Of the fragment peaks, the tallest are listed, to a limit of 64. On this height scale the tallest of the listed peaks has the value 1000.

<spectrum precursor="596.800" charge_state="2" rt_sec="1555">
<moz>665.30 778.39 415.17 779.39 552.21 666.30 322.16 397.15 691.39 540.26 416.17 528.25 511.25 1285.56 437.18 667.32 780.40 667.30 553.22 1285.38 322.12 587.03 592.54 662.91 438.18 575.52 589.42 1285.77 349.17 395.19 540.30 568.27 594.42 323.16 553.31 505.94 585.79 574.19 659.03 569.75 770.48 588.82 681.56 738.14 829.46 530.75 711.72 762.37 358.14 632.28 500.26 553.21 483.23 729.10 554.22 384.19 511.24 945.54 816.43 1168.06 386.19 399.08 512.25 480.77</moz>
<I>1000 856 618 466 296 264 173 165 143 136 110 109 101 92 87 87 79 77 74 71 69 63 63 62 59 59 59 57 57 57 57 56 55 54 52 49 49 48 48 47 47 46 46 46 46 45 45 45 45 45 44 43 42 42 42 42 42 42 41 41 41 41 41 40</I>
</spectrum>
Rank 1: DGK[GG]ILDDFR
Reliability: 99%
Chemical formula: C51H81N15O18
Calculated mass: 1191.5884 Da
Intensity explained: 61%
From protein: Phosphoglycerate kinase (PGKS, Q66PT2)
Residues the ladder does not order: D1-K3, F8-R9
Interpreted peaks: 322.16 -> y2; 397.15 -> b3-H2O; 415.17 -> b3; 416.17 -> b3 13C; 437.18 -> y3; 500.26 -> a4; 511.25 -> b4-NH3; 512.25 -> b4-NH3 13C; 528.25 -> b4; 552.21 -> y4; 553.21 -> y4 13C; 665.30 -> y5; 666.30 -> y5 13C; 778.39 -> y6; 779.39 -> y6 13C

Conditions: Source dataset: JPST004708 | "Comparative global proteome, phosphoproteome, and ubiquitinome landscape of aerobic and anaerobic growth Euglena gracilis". The biological material was derived from Euglena gracilis. The protease here was trypsin. Low-resolution MS/MS; allow 0.5 m/z on fragment masses.